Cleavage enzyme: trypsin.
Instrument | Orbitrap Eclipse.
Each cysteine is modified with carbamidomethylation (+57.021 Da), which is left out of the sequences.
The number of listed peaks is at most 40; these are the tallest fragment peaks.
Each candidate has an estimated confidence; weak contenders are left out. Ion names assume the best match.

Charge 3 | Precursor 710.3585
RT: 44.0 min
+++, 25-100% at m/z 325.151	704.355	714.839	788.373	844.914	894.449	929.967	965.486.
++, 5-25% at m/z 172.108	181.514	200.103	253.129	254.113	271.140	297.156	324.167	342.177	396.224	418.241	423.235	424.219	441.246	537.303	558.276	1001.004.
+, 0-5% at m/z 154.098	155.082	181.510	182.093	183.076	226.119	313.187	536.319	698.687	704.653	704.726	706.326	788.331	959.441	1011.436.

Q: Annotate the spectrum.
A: y(4) at 418.24, y(9) at 959.44, y(10)++ +R at 558.28, y(13)++ +PTD at 714.84, y(14)++ +F at 788.37, y(15)++ +I at 844.91, y(16)++ +V at 894.45, y(17)++ +A at 929.97, y(18)++ +A at 965.49, y(19)++ +A at 1001.00, b(2) +QA at 200.10, b(3) +A at 271.14, b(4) +A at 342.18, b(5) +V at 441.25, y(13)-NH3++ at 706.33, b(2)-H2O at 182.09, b(2)-NH3 at 183.08, b(3)-H2O at 253.13, b(3)-NH3 at 254.11, b(4)-H2O at 324.17, b(4)-NH3 at 325.15, b(5)-H2O at 423.24, b(5)-NH3 at 424.22, b(6)-H2O at 536.32, b(6)-NH3 at 537.30, a(2) at 172.11, prec-H2O+++ at 704.36, int. AAAV at 313.19

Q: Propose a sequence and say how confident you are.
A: QAAAVIFPTDRPAEEDAATR [99%]

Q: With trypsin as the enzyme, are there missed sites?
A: Zero missed sites.